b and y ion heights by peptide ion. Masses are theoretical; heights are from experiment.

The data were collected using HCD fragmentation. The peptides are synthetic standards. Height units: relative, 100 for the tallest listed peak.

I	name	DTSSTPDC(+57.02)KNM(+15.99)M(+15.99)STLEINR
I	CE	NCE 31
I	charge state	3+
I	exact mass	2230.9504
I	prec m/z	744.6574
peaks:
870.889(100) y14++
217.082(27) b2
764.849(22) y12++
531.289(17) y4
644.373(16) y5
832.452(16) y7
402.246(14) y3
921.413(12) y15++
289.162(10) y2
822.363(9) y13++
1008.445(9) y17++
175.119(7) y1
304.114(7) b3
964.929(7) y16++
979.488(6) y8
1240.566(5) y10
492.194(4) b5
684.834(3) y11++
391.146(2) b4
563.765(2) y9++
1126.523(2) y9

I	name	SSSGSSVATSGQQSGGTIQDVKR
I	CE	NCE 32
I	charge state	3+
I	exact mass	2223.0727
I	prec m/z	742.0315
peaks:
816.919(100) y16++
781.400(66) y15++
1060.575(45) y10
973.543(37) y9
730.876(36) y14++
866.453(36) y17++
909.969(34) y18++
1025.512(31) y21++
981.996(28) y20++
175.071(22) b2
175.119(19) y1
953.485(19) y19++
1188.633(19) y11
687.360(17) y13++
645.368(16) y5
402.282(15) y3
758.452(12) y6
517.309(10) y4
916.521(10) y8
1460.745(10) y14
303.214(8) y2
859.500(8) y7
1373.713(8) y13
319.125(7) b4
530.791(5) y10++
594.820(5) y11++
658.849(5) y12++
406.157(4) b5
493.189(4) b6
1561.793(4) y15
458.764(3) y8++
1632.830(3) y16

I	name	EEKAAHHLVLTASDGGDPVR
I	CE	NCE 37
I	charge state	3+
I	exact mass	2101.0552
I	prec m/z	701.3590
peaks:
371.240(100) y3
600.310(35) y6
802.369(28) y8
974.454(22) y10
175.119(20) y1
873.406(20) y9
1087.538(19) y11
666.321(13) b6
715.337(12) y7
1186.606(11) y12
458.735(10) b8++
803.379(9) b7
402.193(6) b7++
916.464(4) b8
458.225(3) b4
508.270(3) b9++
543.289(3) y5
1015.532(3) b9

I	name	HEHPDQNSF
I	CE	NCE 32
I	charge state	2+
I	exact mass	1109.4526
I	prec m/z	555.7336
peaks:
429.678(100) b7++
372.657(70) b6++
404.168(62) b3
267.109(57) b2
473.194(51) b8++
616.247(49) b5
253.118(46) y2
744.306(39) b6
166.086(37) y1
858.349(37) b7
308.627(22) b5++
707.299(18) y6
945.381(11) b8
367.161(5) y3
495.220(5) y4

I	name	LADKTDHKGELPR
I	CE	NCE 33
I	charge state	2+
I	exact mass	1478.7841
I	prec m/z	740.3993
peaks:
590.825(100) y10++
836.474(92) y7
1052.548(83) y9
648.339(76) y11++
571.320(62) y5
683.857(53) y12++
644.325(51) b6
951.501(46) y8
699.415(43) y6
385.256(38) y3
272.172(27) y2
909.479(26) b8
529.298(24) b5
781.384(22) b7
1095.543(20) b10
1208.627(15) b11
175.119(14) y1
428.250(14) b4
1295.670(13) y11
300.155(12) b3
526.778(12) y9++
418.741(11) y7++
1180.643(9) y10
514.298(7) y4

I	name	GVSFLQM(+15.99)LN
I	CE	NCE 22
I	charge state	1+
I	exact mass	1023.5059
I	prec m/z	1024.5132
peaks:
892.460(100) b8
779.376(45) b7
521.239(34) y4
868.423(26) y7
632.340(22) b6
634.323(15) y5
781.391(12) y6
393.180(9) y3
504.282(7) b5

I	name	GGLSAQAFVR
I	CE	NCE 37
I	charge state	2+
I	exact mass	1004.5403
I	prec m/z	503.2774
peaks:
778.421(100) y7
691.389(58) y6
620.352(51) y5
492.293(44) y4
175.119(28) y1
421.256(17) y3
228.134(13) b3
274.187(9) y2
315.166(7) b4
115.050(3) b2
386.203(2) b5
891.505(2) y8